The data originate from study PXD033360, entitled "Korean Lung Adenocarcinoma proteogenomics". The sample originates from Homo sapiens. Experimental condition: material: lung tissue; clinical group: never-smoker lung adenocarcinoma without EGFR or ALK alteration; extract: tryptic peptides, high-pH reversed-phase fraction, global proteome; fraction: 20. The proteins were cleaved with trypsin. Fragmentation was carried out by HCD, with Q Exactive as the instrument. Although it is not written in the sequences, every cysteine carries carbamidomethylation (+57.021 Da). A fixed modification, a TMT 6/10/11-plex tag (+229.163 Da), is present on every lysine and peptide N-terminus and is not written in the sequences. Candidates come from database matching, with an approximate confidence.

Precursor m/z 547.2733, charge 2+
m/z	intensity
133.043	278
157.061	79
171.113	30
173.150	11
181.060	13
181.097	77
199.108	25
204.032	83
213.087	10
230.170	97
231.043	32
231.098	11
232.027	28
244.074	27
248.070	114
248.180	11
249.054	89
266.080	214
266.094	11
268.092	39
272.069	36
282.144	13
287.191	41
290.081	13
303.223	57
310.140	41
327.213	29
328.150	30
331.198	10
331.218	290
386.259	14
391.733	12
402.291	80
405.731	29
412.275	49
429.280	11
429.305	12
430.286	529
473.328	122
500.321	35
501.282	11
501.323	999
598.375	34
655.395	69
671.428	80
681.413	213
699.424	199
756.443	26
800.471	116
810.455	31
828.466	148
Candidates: {"TVAPTECS": "99%"}
PTMs: only the fixed ones
Calculated monoisotopic mass: 1092.5324 Da
Precursor neutral mass: 1092.532 Da
Peak assignments: 133.043 -> immonium C(cam), 171.113 -> internal VA, 181.097 -> internal PT-H2O, 199.108 -> internal PT, 213.087 -> internal TE-H2O, 230.170 -> whole tag, 231.098 -> internal TE, 248.070 -> y2-H2O, 266.080 -> y2, 272.069 -> internal EC-H2O, 290.081 -> internal EC, 303.223 -> a1, 310.140 -> internal PTE-H2O, 328.150 -> internal PTE, 331.218 -> b1, 402.291 -> a2, 412.275 -> b2-H2O, 430.286 -> b2, 473.328 -> a3, 501.323 -> b3, 598.375 -> b4, 671.428 -> a5, 681.413 -> b5-H2O, 699.424 -> b5, 800.471 -> a6, 810.455 -> b6-H2O, 828.466 -> b6